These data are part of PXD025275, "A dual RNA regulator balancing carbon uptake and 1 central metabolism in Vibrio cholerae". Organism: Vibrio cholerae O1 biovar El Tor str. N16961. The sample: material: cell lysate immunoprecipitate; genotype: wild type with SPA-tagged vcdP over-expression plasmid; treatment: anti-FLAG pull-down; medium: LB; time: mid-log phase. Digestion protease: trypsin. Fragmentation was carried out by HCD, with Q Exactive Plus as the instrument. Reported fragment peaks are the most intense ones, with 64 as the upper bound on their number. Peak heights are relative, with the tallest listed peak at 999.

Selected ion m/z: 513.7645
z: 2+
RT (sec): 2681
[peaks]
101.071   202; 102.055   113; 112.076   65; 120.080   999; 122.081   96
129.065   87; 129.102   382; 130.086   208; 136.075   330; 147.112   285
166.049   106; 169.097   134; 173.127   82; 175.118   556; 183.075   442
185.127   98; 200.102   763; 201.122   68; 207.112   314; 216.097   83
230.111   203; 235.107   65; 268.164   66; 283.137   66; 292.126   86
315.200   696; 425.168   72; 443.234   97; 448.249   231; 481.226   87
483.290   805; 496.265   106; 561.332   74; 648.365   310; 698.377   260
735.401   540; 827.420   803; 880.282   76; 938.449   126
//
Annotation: 147.11 -> y1 +K; 315.20 -> y3 +PA; 483.29 -> y5 +PA; 698.38 -> y7 +SQ; 827.42 -> y8 +E; 200.10 -> b2 +AQ; 129.10 -> y1-H2O; 130.09 -> y1-NH3; 201.12 -> y2-NH3; 938.45 -> y9-NH3; 183.08 -> b2-NH3; 169.10 -> int(PA); 216.10 -> int(SQ); 101.07 -> imm Q; 102.06 -> imm E
Best candidate: AQESQPAPAK (very high)
Modified residues: none
Molecular formula: C43H71N13O16
Calculated monoisotopic mass: 1025.5142 Da
Cleavages seen: 5 of 9
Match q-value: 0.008
Measured neutral mass: 1025.514 Da